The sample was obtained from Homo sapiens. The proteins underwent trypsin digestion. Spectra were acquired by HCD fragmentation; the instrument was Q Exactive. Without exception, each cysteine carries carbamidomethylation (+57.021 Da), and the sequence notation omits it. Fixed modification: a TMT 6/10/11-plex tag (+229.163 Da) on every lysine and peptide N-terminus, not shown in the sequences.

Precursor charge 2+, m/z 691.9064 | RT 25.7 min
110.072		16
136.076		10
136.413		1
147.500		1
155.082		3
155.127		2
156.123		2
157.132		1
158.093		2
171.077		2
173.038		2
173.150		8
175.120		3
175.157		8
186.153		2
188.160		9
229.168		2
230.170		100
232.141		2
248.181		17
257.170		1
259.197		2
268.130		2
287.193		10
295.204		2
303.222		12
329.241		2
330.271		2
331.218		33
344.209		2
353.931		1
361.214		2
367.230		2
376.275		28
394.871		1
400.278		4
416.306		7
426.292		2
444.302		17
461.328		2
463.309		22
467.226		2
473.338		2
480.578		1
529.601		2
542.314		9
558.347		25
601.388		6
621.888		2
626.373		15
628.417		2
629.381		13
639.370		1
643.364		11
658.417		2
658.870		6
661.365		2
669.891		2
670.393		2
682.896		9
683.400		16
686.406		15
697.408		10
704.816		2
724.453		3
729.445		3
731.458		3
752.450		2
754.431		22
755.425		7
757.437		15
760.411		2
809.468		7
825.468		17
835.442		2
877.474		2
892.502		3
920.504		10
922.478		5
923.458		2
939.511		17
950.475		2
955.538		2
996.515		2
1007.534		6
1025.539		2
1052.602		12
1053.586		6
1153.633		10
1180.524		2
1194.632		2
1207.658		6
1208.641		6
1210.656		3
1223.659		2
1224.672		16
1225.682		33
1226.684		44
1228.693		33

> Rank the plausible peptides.
TLNAGAYSK
Certainty: near certain, 99%
Other candidates: none

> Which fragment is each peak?
immonium Y 136.076
tag ion 230.170
a1 303.222
b1 331.218
y1 376.275
a2 416.306
b2-H2O 426.292
b2 444.302
y2 463.309
b3 558.347
a4 601.388
y3 626.373
b4 629.381
parent-H2O^2 682.896
parent-NH3^2 683.400
b5 686.406
y4 697.408
a6 729.445
y5 754.431
b6 757.437
y6 825.468
b7 920.504
y7-NH3 922.478
y7 939.511
b8 1007.534
y8 1052.602

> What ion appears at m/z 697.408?
The signal at m/z 697.408 is annotated y4: the last 4 residues (AYSK), charge 1+.

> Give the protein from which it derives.
Palmitoyl-protein thioesterase 1 (PPT1, P50897), residues 166 to 174.

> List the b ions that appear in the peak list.
b1, b2, b3, b4, b5, b6, b7 and b8.